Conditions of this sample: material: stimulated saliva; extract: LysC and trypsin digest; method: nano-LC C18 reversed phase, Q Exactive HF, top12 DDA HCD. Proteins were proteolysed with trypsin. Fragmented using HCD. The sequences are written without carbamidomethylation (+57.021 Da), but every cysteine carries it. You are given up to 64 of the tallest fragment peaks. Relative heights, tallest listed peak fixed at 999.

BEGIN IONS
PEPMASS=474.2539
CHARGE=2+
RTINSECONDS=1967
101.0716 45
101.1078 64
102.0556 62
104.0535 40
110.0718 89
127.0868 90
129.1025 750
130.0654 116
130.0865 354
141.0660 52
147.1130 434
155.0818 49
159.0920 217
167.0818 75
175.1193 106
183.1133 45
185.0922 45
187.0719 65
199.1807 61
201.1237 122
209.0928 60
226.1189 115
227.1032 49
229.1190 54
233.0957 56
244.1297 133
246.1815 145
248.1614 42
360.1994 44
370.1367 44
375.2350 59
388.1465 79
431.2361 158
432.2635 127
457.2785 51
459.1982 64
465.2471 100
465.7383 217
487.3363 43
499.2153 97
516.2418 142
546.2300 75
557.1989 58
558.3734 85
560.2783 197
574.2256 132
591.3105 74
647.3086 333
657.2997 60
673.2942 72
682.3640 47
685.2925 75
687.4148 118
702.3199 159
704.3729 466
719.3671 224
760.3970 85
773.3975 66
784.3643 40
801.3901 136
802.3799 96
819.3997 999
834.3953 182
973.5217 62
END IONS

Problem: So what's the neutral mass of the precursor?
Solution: Applying (m/z − 1.00728) × 2 yields 946.493 Da.

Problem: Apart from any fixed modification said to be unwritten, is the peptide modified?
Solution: Yes, this peptide carries deamidation on N2.

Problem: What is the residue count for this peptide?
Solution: 8 residues long.

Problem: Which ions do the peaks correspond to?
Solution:
y1+	147.1130
y2+	246.1815
y3+	432.2635
y6+	704.3729
y7+	819.3997
b2+	244.1297
b5+	516.2418
b6+	702.3199
b7+	801.3901
y1-H2O+	129.1025
y1-NH3+	130.0865
y7-NH3+	802.3799
b2-H2O+	226.1189
b2-NH3+	227.1032
b5-NH3+	499.2153
b6-NH3+	685.2925
b7-NH3+	784.3643
a1+	101.1078
a7+	773.3975
parent-H2O++	465.2471
parent-NH3++	465.7383
internal N[+0.9840]GSQ	388.1465
internal GSQW	459.1982
immonium Q	101.0716
immonium W	159.0920

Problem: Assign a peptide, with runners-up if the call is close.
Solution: KN[+0.9840]GSQWVK
Probability: 99%

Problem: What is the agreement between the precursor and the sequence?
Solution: m/z (calc) = 474.2509; error = +6.3 ppm.

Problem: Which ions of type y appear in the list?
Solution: y1, y2, y3, y6 and y7.

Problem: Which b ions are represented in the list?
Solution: b2, b5, b6 and b7.